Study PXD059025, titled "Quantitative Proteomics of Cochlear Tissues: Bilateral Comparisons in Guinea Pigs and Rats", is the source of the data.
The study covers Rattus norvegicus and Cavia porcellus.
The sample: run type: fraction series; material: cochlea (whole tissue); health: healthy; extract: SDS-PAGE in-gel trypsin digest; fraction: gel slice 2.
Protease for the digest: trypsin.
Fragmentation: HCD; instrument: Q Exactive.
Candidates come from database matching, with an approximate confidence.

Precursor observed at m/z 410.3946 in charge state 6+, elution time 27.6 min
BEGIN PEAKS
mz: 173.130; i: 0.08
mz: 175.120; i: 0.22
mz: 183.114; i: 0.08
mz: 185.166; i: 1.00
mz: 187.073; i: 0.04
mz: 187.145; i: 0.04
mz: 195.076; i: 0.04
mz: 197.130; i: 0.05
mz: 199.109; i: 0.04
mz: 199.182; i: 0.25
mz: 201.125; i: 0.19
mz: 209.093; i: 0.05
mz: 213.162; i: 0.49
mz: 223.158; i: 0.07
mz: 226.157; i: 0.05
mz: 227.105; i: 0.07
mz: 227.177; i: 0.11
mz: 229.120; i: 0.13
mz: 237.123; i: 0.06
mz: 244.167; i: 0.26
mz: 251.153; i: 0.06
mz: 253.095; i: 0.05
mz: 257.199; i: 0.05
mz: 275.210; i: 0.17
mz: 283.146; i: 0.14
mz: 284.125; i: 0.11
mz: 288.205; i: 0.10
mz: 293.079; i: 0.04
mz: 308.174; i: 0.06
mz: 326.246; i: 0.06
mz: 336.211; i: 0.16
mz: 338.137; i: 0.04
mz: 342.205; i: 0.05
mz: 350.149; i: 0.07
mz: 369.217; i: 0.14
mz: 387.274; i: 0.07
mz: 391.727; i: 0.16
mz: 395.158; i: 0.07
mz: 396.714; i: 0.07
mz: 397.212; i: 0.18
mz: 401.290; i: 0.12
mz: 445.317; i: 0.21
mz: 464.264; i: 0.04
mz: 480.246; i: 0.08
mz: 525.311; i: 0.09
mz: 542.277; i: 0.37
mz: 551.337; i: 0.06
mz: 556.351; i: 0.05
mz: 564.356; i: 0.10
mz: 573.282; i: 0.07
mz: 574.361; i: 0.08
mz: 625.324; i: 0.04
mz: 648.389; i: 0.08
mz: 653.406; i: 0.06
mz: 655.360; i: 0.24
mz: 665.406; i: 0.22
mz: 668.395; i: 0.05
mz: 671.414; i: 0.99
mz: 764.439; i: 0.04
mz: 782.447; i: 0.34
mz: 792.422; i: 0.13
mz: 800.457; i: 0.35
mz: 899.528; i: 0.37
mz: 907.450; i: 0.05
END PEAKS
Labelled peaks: 175.120 y1 | 288.205 y2 | 387.274 y3 | 668.395 y6 | 464.264 b8++
Call: APVLHFYVRPSGHEGAASGHVLR
Conf.: possible, 60%
Other candidates: none of these [possible, 40%]
Observed mass: 2456.324 Da
Another precursor seems to contribute: VLIVEPEGIKK, charge 3, m/z 408.93; its peaks: 213.162 b2 | 275.210 y2 | 326.246 b3 | 445.317 y4 | 574.361 y5 | 671.414 y6 | 800.457 y7 | 899.528 y8